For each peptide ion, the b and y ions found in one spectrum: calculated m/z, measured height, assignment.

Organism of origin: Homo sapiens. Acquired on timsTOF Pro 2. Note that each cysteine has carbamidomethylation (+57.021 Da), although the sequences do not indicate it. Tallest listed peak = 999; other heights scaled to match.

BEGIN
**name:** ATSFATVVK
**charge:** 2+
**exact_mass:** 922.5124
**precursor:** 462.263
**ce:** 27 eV
m/e	Intensity	label
246.181	143	y2
345.250	44	y3
407.193	89	b4
446.297	108	y4
517.334	303	y5
579.277	121	b6
664.403	313	y6
678.346	17	b7
751.435	999	y7
852.483	93	y8
END

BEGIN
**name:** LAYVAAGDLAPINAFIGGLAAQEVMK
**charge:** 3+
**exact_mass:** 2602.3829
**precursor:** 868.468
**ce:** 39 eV
m/e	Intensity	label
348.192	490	b3
377.222	694	y3
447.260	721	b4
506.264	444	y4
518.297	620	b5
589.334	823	b6
632.342	712	y12++
634.323	823	y5
646.356	490	b7
705.360	860	y6
761.383	490	b8
776.397	897	y7
829.950	768	y16++
874.467	462	b9
889.481	684	y8
945.504	574	b10
946.503	999	y9
1003.524	657	y10
1008.035	759	y20++
1079.072	407	y22++
1116.608	472	y11
1128.606	379	y23++
1155.641	148	b12
1263.677	213	y12
1340.721	231	b14
1448.757	268	y14
1487.789	92	b15
1658.893	361	y16
END

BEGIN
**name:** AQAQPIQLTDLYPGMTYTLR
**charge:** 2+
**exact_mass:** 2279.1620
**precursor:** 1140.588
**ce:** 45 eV
m/e	Intensity	label
399.199	291	b4
552.314	183	y4
609.336	83	b6
653.362	241	y5
737.394	391	b7
850.478	516	b8
938.476	999	y8
951.526	83	b9
1066.553	225	b10
1101.540	216	y9
1179.637	225	b11
1214.624	216	y10
1329.651	208	y11
1342.700	341	b12
1430.698	83	y12
END

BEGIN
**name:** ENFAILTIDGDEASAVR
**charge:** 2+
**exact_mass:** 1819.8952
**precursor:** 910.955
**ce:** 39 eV
m/e	Intensity	label
274.187	766	y2
345.224	122	y3
391.161	899	b3
432.257	555	y4
462.198	599	b4
503.294	721	y5
575.282	921	b5
688.366	999	b6
789.414	755	b7
804.385	966	y8
902.498	322	b8
919.412	777	y9
1017.525	877	b9
1032.496	533	y10
1133.543	588	y11
1246.627	644	y12
1359.711	522	y13
1430.749	444	y14
END

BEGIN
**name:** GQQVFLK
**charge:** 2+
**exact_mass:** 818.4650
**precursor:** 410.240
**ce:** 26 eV
m/e	Intensity	label
260.197	411	y2
314.146	646	b3
407.265	999	y3
413.214	270	b4
506.334	306	y4
560.283	282	b5
634.392	835	y5
673.367	364	b6
762.451	141	y6
END

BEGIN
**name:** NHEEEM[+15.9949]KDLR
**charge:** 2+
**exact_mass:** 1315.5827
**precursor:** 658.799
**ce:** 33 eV
m/e	Intensity	label
252.109	999	b2
288.203	772	y2
381.152	300	b3
403.230	219	y3
510.194	341	b4
531.325	333	y4
807.403	325	y6
936.445	398	y7
1029.394	479	b8
1065.488	171	y8
END

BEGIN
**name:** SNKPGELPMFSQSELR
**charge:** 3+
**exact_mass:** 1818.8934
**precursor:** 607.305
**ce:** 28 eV
m/e	Intensity	label
288.203	544	y2
363.693	489	b7++
412.219	999	b8++
427.230	340	b4
433.722	442	y7++
477.739	510	b9++
504.278	313	y4
547.769	557	y9++
551.273	326	b10++
594.790	557	b11++
604.311	374	y10++
613.294	415	b6
632.336	496	y5
719.368	775	y6
726.378	482	b7
745.869	435	y13++
866.437	632	y7
954.471	462	b9
997.477	306	y8
1094.530	428	y9
END

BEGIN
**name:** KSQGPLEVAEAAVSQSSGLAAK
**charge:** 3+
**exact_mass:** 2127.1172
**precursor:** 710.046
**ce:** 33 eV
m/e	Intensity	label
289.187	145	y3
344.193	26	b3
381.211	221	y8++
401.214	160	b4
420.235	142	b8++
424.727	179	y9++
455.753	160	b9++
459.293	150	y5
474.261	284	y10++
498.267	76	b5
509.780	268	y11++
520.275	181	b10++
546.325	410	y6
555.793	681	b11++
591.312	168	b12++
611.351	229	b6
633.357	423	y7
640.846	195	b13++
645.338	134	y14++
684.362	195	b14++
740.394	131	b7
748.391	155	b15++
761.415	481	y8
791.907	181	b16++
839.462	302	b8
848.447	999	y9
910.499	255	b9
920.476	152	b19++
947.516	216	y10
955.995	53	b20++
957.002	110	y20++
991.513	168	b21++
1018.553	129	y11
1039.542	152	b10
1089.590	103	y12
1110.579	239	b11
1181.616	310	b12
1218.632	71	y13
1280.684	74	b13
1289.670	100	y14
END

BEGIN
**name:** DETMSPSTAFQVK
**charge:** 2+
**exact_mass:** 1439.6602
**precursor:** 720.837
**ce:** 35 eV
m/e	Intensity	label
245.077	510	b2
246.181	218	y2
346.124	353	b3
374.240	178	y3
477.165	151	b4
521.308	178	y4
564.197	698	b5
592.345	178	y5
693.393	135	y6
780.425	157	y7
849.329	169	b8
877.478	999	y8
964.510	541	y9
1067.435	163	b10
1095.550	261	y10
1195.494	34	b11
1196.598	98	y11
1294.562	80	b12
END

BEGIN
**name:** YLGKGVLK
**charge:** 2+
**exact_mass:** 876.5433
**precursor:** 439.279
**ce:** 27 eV
m/e	Intensity	label
260.197	72	y2
277.155	25	b2
334.176	44	b3
359.265	44	y3
416.287	202	y4
462.271	29	b4
519.293	78	b5
544.382	66	y5
601.403	999	y6
618.361	111	b6
714.487	442	y7
731.445	79	b7
END

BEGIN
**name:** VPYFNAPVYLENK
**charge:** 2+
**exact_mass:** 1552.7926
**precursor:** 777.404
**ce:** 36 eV
m/e	Intensity	label
360.192	306	b3
390.198	276	y3
503.282	649	y4
507.260	104	b4
621.303	388	b5
666.346	231	y5
692.340	999	b6
765.414	663	y6
789.393	75	b7
862.467	440	y7
888.461	313	b8
933.504	320	y8
1047.547	403	y9
1051.525	388	b9
1164.609	171	b10
1194.615	336	y10
1357.679	246	y11
END

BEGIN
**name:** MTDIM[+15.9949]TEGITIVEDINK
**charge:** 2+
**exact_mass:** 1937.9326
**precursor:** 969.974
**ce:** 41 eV
m/e	Intensity	label
461.206	608	b4
489.267	854	y4
608.242	579	b5
618.309	999	y5
717.378	478	y6
830.462	449	y7
838.332	724	b7
895.354	869	b8
931.509	449	y8
1008.438	362	b9
1044.594	478	y9
1101.615	348	y10
1222.569	753	b11
1230.658	174	y11
1591.825	536	y14
END

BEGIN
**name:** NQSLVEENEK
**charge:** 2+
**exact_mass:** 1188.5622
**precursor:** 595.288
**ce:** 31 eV
m/e	Intensity	label
243.109	999	b2
390.198	478	y3
519.241	749	y4
648.284	367	y5
747.352	573	y6
860.436	749	y7
947.468	683	y8
END